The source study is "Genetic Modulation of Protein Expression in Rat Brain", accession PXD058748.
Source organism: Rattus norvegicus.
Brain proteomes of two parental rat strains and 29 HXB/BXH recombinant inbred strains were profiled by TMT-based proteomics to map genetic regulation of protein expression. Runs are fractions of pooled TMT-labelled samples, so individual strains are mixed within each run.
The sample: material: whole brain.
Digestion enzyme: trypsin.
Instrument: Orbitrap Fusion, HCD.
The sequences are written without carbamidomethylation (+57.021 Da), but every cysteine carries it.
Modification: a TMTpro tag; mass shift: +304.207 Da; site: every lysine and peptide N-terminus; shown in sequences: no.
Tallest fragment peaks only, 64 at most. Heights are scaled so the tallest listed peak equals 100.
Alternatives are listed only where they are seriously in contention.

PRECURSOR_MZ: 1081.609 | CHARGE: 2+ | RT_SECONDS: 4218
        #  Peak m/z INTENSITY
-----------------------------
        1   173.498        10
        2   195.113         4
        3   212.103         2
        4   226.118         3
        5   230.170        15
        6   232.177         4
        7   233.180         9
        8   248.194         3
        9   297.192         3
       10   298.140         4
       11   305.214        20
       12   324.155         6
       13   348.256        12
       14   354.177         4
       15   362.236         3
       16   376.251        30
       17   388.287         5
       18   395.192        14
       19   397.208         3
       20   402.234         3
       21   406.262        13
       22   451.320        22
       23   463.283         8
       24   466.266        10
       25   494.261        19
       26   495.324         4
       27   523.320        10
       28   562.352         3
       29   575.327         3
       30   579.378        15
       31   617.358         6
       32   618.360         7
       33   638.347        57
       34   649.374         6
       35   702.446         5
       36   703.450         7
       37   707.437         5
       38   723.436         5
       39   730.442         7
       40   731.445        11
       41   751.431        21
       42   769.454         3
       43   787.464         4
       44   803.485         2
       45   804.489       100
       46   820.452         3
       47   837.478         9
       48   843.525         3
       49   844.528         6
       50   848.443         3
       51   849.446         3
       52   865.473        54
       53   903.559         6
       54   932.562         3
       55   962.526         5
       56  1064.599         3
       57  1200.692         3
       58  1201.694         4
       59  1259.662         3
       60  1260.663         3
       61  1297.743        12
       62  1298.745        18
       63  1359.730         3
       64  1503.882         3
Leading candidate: AFDLNPPEAVPQQK (confident, 99%)
Chemical formula: C86[13C]14H158N20[15N]4O28; Share of listed intensity explained: 76%; Bond coverage: 11 of 13; Taxon: Rattus norvegicus; Order not shown by the fragments: P7-A9
Matched peaks:
ion	m/z
y4	804.489
b3	638.347
b5	865.473
b1	376.251
y1	451.320
b4	751.431
whole tag	305.214
int. PPEAV	494.261
y9 iso1	1298.745
y2	579.378
int. PPEA	395.192
a1	348.256
y9	1297.743
b2	523.320
a5	837.478
y5	903.559
int. PPE	324.155
y9^2	649.374
b6	962.526
y3	707.437
a4	723.436
int. PEA	298.140
a2	495.324
y4-NH3	787.464
y8 iso1	1201.694
int. PQQ	354.177
int. PP	195.113
int. PQ	226.118
y12^2	820.452
y8	1200.692
y2-NH3	562.352
b9 iso1	1260.663
b9	1259.662
b5-NH3 iso1	849.446
int. PEAV	397.208
b5-NH3	848.443
int. NP	212.103